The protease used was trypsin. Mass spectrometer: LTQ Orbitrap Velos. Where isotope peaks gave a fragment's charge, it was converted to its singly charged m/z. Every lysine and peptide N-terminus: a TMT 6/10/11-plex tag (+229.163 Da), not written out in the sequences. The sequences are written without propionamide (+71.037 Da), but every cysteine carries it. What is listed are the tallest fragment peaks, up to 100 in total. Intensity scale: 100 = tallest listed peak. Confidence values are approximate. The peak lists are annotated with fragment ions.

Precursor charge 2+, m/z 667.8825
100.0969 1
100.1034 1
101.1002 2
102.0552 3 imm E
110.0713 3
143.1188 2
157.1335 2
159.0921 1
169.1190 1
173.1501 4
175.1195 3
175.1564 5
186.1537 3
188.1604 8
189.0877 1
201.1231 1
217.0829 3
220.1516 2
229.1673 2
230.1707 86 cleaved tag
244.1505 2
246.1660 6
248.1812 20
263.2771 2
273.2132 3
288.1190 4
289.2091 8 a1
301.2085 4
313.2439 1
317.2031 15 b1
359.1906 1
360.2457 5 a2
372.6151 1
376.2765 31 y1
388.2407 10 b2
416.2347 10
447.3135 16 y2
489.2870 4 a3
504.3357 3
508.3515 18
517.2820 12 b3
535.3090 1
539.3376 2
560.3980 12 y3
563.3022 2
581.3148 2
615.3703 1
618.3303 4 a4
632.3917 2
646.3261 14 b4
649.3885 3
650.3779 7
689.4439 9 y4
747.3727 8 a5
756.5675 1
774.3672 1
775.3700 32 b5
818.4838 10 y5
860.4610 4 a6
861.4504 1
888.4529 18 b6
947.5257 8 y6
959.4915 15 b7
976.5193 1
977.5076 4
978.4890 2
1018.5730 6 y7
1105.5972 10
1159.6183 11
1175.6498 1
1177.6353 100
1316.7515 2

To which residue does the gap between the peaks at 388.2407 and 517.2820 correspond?
Observed difference: 129.0413. Matching residue: glutamate (E). Residue mass: 129.0426.

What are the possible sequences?
SAEEELAK
Match confidence: 0.99

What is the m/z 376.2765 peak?
m/z 376.2765 is assigned as y1, that is, the last residue (K), charge 1+.

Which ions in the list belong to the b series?
b1, b2, b3, b4, b5, b6 and b7.